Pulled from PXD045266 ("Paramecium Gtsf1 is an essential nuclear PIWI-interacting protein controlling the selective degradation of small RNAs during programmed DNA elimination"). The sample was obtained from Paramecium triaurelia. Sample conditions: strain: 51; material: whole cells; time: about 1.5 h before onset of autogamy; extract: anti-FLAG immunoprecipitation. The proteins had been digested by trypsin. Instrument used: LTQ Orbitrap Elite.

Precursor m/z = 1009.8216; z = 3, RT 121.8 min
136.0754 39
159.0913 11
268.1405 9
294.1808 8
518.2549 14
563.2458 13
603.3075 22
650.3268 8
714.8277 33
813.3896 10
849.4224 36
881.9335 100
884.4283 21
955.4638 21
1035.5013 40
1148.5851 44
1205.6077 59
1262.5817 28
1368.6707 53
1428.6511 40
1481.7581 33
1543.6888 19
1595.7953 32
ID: no peptide assigned